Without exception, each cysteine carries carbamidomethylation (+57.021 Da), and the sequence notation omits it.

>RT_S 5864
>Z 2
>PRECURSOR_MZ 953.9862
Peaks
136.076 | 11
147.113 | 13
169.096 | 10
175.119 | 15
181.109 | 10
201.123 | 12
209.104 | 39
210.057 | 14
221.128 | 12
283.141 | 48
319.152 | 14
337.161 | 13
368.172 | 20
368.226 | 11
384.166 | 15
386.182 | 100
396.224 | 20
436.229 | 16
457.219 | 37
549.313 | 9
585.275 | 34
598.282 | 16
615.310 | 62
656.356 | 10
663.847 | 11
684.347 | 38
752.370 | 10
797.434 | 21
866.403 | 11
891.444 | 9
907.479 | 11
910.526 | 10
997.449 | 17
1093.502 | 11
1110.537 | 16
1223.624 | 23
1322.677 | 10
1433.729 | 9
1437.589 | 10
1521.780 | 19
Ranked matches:
* TFHAQVIIMNHPGQISN (confidence 0.99)
Modified residues: none | Chemical formula: C84H131N25O24S | Calculated mass: 1905.9520 Da | Share of listed intensity explained: 81% | Source protein: Elongation factor 1-alpha (eef-1A.1, P53013) | Specificity: one end was not made by the enzyme | Residues the ladder does not order: T1-H3, P12-N17
Peak assignments:
615.310 → y6
752.370 → y7
866.403 → y8
997.449 → y9
1110.537 → y10
1223.624 → y11
1322.677 → y12
1521.780 → y14
386.182 → b3
457.219 → b4
585.275 → b5
684.347 → b6
797.434 → b7
910.526 → b8
598.282 → y6-NH3
1093.502 → y10-NH3
1433.729 → y13-NH3
368.172 → b3-H2O
221.128 → a2
656.356 → a6
181.109 → internal-HA-CO
201.123 → internal-IS
209.104 → internal-HA
283.141 → internal-PGQ
337.161 → internal-HAQ
396.224 → internal-PGQI
436.229 → internal-HAQV

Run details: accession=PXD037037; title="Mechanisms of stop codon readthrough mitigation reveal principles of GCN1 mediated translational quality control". The study covers Caenorhabditis elegans and Homo sapiens. Cleavage enzyme: trypsin. Instrument: Q Exactive HF, HCD.